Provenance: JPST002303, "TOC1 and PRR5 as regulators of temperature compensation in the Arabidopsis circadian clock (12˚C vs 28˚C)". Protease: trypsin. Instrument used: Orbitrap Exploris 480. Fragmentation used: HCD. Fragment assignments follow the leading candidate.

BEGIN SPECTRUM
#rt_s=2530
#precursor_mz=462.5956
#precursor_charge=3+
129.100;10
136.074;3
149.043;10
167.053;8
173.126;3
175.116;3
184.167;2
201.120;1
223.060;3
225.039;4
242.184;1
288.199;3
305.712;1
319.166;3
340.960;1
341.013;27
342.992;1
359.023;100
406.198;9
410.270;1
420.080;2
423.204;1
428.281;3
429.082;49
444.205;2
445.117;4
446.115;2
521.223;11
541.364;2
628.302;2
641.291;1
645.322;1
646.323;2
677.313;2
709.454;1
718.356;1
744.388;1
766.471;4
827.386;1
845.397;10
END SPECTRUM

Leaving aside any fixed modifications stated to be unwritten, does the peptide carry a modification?
No reportable modification.

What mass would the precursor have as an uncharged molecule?
The expression (m/z − 1.00728) × 3 evaluates to 1384.765 Da.

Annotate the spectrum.
175.12 [y1], 319.17 [y3], 406.20 [y4], 521.22 [y5], 677.31 [y7], 845.40 [y9], 423.20 [y9^2], 201.12 [b2], 541.36 [b5], 709.45 [b7], 766.47 [b8], 827.39 [y9-18], 173.13 [a2]

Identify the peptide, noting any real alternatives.
ISLKVPAGVDSGSR
Chance of being right: 99%